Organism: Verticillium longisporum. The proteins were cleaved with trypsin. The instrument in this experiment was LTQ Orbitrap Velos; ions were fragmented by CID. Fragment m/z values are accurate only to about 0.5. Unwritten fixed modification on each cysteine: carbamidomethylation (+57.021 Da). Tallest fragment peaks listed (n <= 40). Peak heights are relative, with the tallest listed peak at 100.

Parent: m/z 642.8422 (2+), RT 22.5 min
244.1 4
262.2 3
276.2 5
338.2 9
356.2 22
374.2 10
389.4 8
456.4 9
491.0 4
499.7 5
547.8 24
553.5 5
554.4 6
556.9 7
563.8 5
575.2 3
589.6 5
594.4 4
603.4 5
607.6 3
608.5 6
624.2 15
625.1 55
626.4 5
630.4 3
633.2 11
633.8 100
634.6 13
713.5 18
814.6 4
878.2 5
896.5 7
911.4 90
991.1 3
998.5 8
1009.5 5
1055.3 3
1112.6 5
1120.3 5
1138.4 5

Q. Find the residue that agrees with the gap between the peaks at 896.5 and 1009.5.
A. Peak-to-peak difference 113.0; matches leucine or isoleucine (L/I), residue mass 113.1.

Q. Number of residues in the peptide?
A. The peptide is 13 residues long.

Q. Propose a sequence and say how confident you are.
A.
- ATGGSPTPQVLEK (high)

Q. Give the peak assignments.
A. y_2+ 276.2; b_5-H2O+ 356.2; b_5+ 374.2; y_3+ 389.4; y_8++ 456.4; y_9++ 499.7; y_11-H2O++ 547.8; b_7-H2O+ 554.4; y_11++ 556.9; y_12++ 607.6; precursor-H2O++ 633.8; y_6+ 713.5; y_7+ 814.6; b_10+ 896.5; y_8+ 911.4; y_9+ 998.5; b_11+ 1009.5; y_11+ 1112.6; b_12+ 1138.4

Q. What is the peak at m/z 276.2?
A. At m/z 276.2 the ion is y_2+, which denotes the last 2 residues (EK), charge 1+.

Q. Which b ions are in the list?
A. b5, b10, b11 and b12.